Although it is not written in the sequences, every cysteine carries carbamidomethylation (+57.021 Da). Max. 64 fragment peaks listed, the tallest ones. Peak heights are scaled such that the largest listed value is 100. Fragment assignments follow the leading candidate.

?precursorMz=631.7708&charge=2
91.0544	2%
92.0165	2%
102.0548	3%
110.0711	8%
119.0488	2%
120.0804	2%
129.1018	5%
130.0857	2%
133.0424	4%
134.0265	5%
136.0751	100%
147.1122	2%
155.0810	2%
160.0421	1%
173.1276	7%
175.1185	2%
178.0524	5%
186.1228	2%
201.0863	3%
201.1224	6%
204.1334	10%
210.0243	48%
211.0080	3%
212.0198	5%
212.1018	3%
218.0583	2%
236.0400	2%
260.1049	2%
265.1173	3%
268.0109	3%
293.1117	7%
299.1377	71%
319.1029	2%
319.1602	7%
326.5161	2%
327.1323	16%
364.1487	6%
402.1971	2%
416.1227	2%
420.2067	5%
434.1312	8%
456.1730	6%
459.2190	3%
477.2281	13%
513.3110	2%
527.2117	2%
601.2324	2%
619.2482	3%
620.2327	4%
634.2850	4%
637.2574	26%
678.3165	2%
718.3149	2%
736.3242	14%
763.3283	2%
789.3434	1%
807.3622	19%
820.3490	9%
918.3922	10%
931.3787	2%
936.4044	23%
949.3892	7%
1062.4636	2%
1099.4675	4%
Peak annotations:
- 147.1122: y1 +K
- 204.1334: y2 +G
- 319.1602: y3 +D
- 420.2067: y4 +T
- 477.2281: y5 +G
- 637.2574: y6 +C
- 736.3242: y7 +V
- 807.3622: y8 +A
- 936.4044: y9 +E
- 1099.4675: y10 +Y
- 327.1323: b2 +YY
- 456.1730: b3 +E
- 527.2117: b4 +A
- 129.1018: y1-H2O
- 130.0857: y1-NH3
- 186.1228: y2-H2O
- 402.1971: y4-H2O
- 459.2190: y5-H2O
- 619.2482: y6-H2O
- 620.2327: y6-NH3
- 718.3149: y7-H2O
- 918.3922: y9-H2O
- 299.1377: a2
- 201.0863: internal-EA
- 218.0583: internal-CG
- 260.1049: internal-VC
- 265.1173: internal-YE-CO
- 293.1117: internal-YE
- 319.1029: internal-CGT
- 364.1487: internal-YEA
- 434.1312: internal-CGTD
- 102.0548: E immonium
- 133.0424: C(cam) immonium
- 136.0751: Y immonium
Rank 1: YYEAVCGTDGK (confidence 99%)
PTMs: only the fixed ones
Molecular formula: C54H79N13O20S
Error: -1.2 ppm
Intensity explained: 73%
Bonds covered: 10 of 10
Protein: Serine protease inhibitor Kazal-type 5 (SPINK5, Q9NQ38)
Neutral mass: 1261.527 Da
Termini: one end was not made by the enzyme
Residues the ladder does not order: none

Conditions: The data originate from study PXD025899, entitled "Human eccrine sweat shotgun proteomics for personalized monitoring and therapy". In terms of species, the sample is from Homo sapiens. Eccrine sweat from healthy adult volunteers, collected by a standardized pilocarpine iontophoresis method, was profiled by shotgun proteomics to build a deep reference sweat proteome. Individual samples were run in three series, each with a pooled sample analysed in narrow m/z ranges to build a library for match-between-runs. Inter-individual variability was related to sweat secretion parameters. The sample: material: eccrine sweat; clinical group: healthy. Proteins were digested with trypsin. Acquired on Q Exactive Plus. Peaks come from MaxQuant's processed lists, in which most multiply charged fragments are given as 1+.